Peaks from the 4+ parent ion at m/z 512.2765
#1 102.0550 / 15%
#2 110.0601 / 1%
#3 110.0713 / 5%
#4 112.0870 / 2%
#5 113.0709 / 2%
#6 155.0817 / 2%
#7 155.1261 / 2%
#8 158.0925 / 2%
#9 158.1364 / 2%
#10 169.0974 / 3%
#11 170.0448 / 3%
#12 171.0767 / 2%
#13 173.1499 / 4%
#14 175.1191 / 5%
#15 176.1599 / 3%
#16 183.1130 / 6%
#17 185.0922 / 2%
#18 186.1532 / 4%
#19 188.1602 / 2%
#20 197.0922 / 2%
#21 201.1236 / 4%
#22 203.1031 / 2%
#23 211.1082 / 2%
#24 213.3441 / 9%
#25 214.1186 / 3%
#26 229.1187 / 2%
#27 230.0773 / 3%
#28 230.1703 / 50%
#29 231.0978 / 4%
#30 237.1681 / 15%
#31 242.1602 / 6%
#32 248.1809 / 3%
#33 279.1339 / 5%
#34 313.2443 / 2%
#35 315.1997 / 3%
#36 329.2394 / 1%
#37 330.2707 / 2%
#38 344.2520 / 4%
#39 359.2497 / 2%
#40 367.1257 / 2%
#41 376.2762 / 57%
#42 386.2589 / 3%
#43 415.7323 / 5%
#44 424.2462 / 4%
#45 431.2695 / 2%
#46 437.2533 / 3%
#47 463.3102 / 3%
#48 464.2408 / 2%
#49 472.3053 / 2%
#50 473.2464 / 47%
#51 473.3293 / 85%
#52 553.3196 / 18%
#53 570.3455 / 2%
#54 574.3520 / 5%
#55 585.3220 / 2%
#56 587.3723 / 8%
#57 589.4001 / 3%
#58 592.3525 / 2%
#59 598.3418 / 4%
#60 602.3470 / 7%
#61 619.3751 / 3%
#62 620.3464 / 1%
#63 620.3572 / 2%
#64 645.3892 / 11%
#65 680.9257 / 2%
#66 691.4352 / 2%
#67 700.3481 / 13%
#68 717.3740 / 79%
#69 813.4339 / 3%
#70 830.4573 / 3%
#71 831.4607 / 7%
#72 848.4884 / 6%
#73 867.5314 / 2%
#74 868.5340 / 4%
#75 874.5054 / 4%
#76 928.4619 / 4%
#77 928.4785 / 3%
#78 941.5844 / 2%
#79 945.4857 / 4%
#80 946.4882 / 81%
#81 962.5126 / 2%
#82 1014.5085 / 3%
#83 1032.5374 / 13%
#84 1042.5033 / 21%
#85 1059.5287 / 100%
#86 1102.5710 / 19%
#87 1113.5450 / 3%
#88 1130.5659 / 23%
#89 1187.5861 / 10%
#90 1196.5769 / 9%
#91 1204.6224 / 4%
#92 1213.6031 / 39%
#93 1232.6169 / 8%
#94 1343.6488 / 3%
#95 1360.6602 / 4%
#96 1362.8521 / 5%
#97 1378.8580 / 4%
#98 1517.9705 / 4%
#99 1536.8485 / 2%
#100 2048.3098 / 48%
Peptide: (+229.16)-RSEDLDNATEVNPK(+229.16)
P(correct): 0.99
Also possible: none found
Modifications: a TMT 6/10/11-plex tag on the N-terminus and a TMT 6/10/11-plex tag on K14; Chemical formula: C80[13C]8H146N22[15N]2O31; Share of listed intensity explained: 63%; Backbone bonds with an ion: 10 of 13; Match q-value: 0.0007; Protein: Sciellin (SCEL, O95171); Protein positions: 346-359; Precursor neutral mass: 2045.077 Da
Matched peaks:
1059.53: b7
473.33: y2
717.37: b4
376.28: y1
230.17: cleaved tag
473.25: b6^2
1213.60: b9-H2O
1130.57: b8
1042.50: b7-NH3
1102.57: a8
102.06: imm. E
237.17: y2^2
700.35: b4-NH3
587.37: y3
602.35: b3
574.35: a3
415.73: b5^2
928.46: b6-NH3
945.49: b6
1360.66: b10
231.10: internal TE
201.12: internal DL-CO
214.12: internal VN
230.08: internal DN
1113.55: b8-NH3
830.46: b5
813.43: b5-NH3
229.12: internal DL
464.24: b6-H2O^2
585.32: b3-NH3
570.35: y3-NH3
203.10: internal TE-CO
359.25: y1-NH3
112.09: imm. R-NH3

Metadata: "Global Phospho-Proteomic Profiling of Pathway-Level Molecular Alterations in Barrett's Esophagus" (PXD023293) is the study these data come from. Species of origin: Homo sapiens. Digestion enzyme: trypsin. For these measurements the instrument was Q Exactive HF-X. Fragment peaks have been charge-reduced to 1+ wherever their charge could be determined.